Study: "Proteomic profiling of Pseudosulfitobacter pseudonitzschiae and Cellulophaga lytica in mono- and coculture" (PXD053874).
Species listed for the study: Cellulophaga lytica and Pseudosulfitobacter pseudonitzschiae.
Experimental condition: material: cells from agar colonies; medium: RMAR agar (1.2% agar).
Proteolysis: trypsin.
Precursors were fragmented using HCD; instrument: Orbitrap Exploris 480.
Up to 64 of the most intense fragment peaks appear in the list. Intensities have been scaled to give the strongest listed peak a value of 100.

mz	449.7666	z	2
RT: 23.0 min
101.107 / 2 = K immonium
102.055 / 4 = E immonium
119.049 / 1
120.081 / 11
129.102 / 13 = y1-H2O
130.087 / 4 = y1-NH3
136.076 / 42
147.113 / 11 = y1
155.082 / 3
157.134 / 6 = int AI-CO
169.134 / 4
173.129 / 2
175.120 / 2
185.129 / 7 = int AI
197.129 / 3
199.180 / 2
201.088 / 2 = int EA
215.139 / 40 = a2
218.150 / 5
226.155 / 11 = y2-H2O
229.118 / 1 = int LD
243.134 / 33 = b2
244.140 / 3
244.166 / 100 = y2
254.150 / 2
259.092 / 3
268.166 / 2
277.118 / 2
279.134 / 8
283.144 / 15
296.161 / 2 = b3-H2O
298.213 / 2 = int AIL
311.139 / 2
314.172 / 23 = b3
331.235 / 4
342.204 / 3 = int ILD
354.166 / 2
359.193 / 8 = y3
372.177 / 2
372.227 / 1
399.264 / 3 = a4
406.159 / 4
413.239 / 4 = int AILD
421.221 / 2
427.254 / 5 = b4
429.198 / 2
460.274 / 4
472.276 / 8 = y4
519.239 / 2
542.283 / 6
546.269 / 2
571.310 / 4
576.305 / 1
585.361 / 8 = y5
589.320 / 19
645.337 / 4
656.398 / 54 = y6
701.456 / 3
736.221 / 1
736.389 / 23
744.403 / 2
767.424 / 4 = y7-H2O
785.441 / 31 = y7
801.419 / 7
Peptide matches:
- IEAILDPK: 0.99
Chemical formula: C41H71N9O13 | Monoisotopic mass: 897.5171 Da | Mass error: +1.7 ppm | Explained intensity: 65% | Cleavages seen: 7 of 7 | Protein match: Zinc-dependent metalloprotease (Celly_0681, F0RBB3) | Organism: Cellulophaga lytica | Measured neutral mass: 897.519 Da
Another precursor seems to contribute: YFEELAK, charge 2, m/z 450.23; its peaks: y2 218.150, b2 311.139, y3 331.235, y4 460.274, y5 589.320, y6 736.389